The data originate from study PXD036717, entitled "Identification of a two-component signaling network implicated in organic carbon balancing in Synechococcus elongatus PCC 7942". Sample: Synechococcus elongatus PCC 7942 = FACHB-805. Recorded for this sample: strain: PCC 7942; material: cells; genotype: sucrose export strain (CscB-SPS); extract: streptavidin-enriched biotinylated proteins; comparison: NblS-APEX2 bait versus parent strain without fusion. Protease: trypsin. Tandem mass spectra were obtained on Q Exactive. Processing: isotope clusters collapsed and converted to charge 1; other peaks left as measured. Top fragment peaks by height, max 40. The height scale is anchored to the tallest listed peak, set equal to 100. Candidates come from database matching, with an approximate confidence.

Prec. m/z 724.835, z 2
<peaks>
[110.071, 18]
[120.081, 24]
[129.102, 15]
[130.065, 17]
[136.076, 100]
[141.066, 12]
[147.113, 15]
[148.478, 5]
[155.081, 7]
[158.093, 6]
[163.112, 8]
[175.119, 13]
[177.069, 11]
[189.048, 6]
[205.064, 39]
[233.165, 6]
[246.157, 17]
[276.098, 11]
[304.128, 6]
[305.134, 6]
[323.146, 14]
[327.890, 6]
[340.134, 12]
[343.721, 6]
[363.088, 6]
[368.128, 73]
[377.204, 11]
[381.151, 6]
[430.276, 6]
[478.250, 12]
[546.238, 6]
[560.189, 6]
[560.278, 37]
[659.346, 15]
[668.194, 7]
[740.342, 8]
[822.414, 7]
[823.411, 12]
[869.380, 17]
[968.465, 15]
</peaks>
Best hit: M(+15.99)GYLVEFDTTEK, 99%
PTMs: oxidation on M1
Formula: C64H97N13O23S
Calculated mass: 1447.6541 Da
Bond coverage: 8 of 11
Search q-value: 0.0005
Measured neutral mass: 1447.655 Da
Annotated peaks: 120.08 imm. F, 129.10 y1-H2O, 136.08 imm. Y, 141.07 b2-CH4SO, 147.11 y1, 177.07 a2, 205.06 b2, 304.13 b3-CH4SO, 340.13 a3, 368.13 b3, 377.20 y3, 478.25 y4, 740.34 y6, 869.38 y7, 968.47 y8